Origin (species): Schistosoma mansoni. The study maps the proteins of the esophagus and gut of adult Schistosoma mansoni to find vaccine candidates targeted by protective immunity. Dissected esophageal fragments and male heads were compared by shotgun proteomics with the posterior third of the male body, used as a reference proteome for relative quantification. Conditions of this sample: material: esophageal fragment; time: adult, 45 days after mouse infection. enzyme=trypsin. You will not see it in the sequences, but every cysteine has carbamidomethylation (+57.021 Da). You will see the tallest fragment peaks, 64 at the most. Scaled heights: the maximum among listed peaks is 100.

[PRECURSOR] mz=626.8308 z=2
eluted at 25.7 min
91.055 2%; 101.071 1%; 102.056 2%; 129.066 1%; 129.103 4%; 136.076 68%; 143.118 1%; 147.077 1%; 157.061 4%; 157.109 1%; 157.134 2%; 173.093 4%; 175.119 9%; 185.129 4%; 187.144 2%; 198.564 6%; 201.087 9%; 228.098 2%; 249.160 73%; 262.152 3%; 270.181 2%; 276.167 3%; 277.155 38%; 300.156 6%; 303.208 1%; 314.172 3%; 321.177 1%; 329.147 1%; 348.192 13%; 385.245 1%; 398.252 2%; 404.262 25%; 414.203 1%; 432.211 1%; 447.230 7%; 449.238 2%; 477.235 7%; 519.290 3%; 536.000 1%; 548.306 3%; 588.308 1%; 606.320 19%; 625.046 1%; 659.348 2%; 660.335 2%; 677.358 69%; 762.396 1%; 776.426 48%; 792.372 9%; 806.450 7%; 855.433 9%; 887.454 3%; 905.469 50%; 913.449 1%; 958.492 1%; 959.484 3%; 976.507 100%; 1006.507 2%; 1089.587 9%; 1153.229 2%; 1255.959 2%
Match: YLAEVASDKTR (prob. 99%)
Modifications: none | Theoretical neutral mass: 1251.6459 Da | Mass error: +0.9 ppm | Share of listed intensity explained: 88% | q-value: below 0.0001 | Protein match: 14-3-3 protein, putative (G4LUI7) | Location: 139-149 | Protein's organism: Schistosoma mansoni | Measured neutral mass: 1251.647 Da | Order not fixed by the main ion series: none
Peak identities: 102.056 E immonium, 136.076 Y immonium, 157.109 y1-H2O, 157.134 int. LA-CO, 173.093 int. AE-CO, 175.119 y1, 185.129 int. LA, 201.087 int. AE, 249.160 a2, 276.167 y2, 277.155 b2, 300.156 int. AEV, 314.172 int. LAE, 348.192 b3, 404.262 y3, 432.211 int. SDKT, 449.238 a4, 477.235 b4, 519.290 y4, 588.308 y5-H2O, 606.320 y5, 659.348 y6-H2O, 660.335 y6-NH3, 677.358 y6, 776.426 y7, 887.454 y8-H2O, 905.469 y8, 958.492 y9-H2O, 959.484 b9-H2O, 976.507 y9, 1089.587 y10